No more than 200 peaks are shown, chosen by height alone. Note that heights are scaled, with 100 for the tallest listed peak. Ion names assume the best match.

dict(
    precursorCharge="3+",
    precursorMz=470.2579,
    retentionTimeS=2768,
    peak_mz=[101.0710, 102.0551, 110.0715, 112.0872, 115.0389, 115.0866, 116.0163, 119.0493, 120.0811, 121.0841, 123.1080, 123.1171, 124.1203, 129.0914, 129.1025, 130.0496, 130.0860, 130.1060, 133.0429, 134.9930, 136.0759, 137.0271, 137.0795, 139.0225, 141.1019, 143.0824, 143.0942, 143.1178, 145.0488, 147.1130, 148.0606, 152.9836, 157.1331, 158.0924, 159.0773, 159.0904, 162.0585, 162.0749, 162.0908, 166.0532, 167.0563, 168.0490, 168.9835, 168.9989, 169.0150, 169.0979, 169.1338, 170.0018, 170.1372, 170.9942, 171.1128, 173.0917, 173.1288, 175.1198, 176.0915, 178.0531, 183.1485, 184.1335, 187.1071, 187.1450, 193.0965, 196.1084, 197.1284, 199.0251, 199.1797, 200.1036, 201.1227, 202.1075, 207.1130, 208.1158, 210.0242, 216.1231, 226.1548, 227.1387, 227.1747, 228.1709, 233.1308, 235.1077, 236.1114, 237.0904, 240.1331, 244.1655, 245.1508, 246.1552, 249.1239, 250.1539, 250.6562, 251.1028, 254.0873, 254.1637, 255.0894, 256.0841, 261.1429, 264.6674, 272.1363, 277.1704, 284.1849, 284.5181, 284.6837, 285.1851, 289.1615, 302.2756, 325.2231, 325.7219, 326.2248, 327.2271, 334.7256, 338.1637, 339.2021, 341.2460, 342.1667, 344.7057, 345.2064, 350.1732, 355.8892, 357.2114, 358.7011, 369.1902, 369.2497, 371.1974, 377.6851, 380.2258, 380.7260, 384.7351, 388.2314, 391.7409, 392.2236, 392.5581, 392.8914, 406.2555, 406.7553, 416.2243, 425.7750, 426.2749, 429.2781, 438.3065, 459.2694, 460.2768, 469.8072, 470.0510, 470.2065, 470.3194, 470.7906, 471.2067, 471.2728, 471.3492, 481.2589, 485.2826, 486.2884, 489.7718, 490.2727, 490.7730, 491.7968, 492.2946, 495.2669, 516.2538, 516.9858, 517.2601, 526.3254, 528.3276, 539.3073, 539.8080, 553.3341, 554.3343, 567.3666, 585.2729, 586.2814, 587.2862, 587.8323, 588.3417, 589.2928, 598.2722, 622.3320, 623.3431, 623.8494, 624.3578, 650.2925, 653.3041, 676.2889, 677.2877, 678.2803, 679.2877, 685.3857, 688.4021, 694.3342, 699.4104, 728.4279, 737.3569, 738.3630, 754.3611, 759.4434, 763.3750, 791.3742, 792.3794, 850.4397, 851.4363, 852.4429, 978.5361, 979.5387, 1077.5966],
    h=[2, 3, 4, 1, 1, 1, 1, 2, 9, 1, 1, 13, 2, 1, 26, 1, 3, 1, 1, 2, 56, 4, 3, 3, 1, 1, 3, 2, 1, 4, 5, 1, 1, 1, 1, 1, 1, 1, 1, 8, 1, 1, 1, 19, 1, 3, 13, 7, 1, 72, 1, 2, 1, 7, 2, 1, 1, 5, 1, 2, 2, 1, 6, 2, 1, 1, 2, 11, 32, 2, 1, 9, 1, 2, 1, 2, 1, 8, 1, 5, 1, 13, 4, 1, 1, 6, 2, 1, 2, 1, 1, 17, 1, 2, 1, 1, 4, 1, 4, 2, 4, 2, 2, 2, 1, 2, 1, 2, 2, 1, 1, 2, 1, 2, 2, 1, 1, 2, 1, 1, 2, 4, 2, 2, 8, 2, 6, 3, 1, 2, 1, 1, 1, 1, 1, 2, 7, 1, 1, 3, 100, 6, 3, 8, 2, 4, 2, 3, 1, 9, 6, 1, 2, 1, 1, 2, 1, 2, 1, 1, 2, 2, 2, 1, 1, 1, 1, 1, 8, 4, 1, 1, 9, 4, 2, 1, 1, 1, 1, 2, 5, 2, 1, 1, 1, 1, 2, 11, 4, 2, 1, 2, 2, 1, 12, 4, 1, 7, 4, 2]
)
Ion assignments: 175.12 is y1 +R, 289.16 is y2 +N, 388.23 is y3 +V, 459.27 is y4 +A, 622.33 is y5 +Y, 737.36 is y6 +D, 850.44 is y7 +L, 978.54 is y8 +K, 489.77 is y8 2+, 1077.60 is y9 +V, 539.31 is y9 2+, 587.83 is y10 2+ +P, 392.22 is y10 3+, 623.34 is y11 2+ +A, 235.11 is b2 +YA, 158.09 is y1-NH3, 272.14 is y2-NH3, 371.20 is y3-NH3, 481.26 is y8-NH3 2+, 207.11 is a2, 325.22 is int PVK, 357.21 is int KLD, 438.31 is int PVKL, 553.33 is int PVKLD, 112.09 is imm(R-NH3), 136.08 is imm(Y), 137.08 is imm(Y) isotope, 208.12 is a2 isotope, 236.11 is b2 isotope, 392.56 is y10 3+ isotope, 392.89 is y10 3+ 2nd isotope, 460.28 is y4 isotope, 490.27 is y8 2+ isotope, 490.77 is y8 2+ 2nd isotope, 539.81 is y9 2+ isotope, 554.33 is int PVKLD isotope, 623.85 is y11 2+ isotope, 738.36 is y6 isotope, 851.44 is y7 isotope, 852.44 is y7 2nd isotope, 979.54 is y8 isotope
Peptide: YAPVKLDYAVNR (near certain)
Monoisotopic mass: 1407.7510 Da | Explained intensity: 29% | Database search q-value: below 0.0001 | Protein match: Glutathione S-transferase (GST, D7G2C3) | Residues: 186-197 | Taxon: Ectocarpus siliculosus | Measured neutral mass: 1407.752 Da | Residues whose order the peaks leave open: none

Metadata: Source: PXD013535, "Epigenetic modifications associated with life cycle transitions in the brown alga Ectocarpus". The origin of the sample is Ectocarpus siliculosus. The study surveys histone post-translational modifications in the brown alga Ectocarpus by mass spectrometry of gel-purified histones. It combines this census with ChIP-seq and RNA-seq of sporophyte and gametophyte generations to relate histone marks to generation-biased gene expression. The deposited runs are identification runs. The sample: strain: Ec32; material: histones from isolated nuclei; extract: acid-extracted histones, SDS-PAGE gel band, protease digest. Digestion was done with trypsin. These are HCD spectra acquired on Q Exactive HF-X.